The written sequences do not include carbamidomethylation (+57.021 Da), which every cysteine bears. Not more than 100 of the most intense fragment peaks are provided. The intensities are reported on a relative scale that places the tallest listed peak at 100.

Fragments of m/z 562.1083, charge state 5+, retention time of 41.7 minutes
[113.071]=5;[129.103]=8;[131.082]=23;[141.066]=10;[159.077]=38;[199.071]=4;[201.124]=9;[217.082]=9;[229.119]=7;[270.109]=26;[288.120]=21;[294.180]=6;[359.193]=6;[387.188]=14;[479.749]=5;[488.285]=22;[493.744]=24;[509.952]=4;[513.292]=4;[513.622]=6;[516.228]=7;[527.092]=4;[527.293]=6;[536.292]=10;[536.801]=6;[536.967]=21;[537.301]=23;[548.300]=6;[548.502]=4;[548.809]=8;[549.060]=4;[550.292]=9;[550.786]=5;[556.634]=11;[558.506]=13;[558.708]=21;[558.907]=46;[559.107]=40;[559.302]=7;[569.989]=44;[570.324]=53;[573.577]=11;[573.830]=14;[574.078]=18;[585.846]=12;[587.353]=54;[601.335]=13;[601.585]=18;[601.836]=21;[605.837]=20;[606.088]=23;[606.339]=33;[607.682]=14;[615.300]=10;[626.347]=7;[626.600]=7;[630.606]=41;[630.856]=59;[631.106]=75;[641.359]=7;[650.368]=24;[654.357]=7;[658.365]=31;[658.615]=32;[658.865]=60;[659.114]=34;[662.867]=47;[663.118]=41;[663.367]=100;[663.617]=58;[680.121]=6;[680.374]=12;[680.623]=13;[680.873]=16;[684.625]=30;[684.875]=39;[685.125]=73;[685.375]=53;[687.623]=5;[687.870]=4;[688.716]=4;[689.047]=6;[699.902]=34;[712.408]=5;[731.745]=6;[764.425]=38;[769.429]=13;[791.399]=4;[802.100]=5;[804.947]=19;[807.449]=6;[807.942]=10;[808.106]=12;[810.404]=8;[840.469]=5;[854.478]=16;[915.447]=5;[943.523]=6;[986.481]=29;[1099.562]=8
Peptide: ASEVEVKNEIVANVGKREILHNTEK
Assignment confidence: confident, 99%
Modifications: none
Molecular formula: C120H204N36O41
Explained intensity: 35%
Bond coverage: 14 of 24
Species: Homo sapiens
Observed mass: 2805.505 Da
Order not fixed by the main ion series: A1-S2, N8-E9, G15-K16, R17-E18, I19-K25
Ion assignments: 129.103 y1-H2O, 131.082 a2, 141.066 b2-H2O, 159.077 b2, 270.109 b3-H2O, 288.120 b3, 359.193 y3-H2O, 387.188 b4, 493.744 b9++, 513.292 y13+++, 513.622 y13+++ M+1, 516.228 b5, 536.967 y14+++, 537.301 y14+++ M+1, 550.292 b10++, 556.634 b16+++, 558.506 precursor-H2O^5, 558.708 precursor-NH3^5, 558.907 precursor-NH3^5 M+1, 559.107 precursor-NH3^5 M+2, 559.302 precursor-NH3^5 M+3, 569.989 y15+++, 570.324 y15+++ M+1, 607.682 y16+++, 615.300 b6, 654.357 y11-NH3++, 662.867 y11++, 688.716 y18+++, 689.047 y18+++ M+1, 712.408 y12++, 764.425 y20+++, 769.429 y13++, 804.947 y14++, 807.449 y21+++, 840.469 y22+++, 854.478 y7, 986.481 b9, 1099.562 b10

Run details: Origin (species): Homo sapiens. Protease: trypsin. Acquired with HCD fragmentation.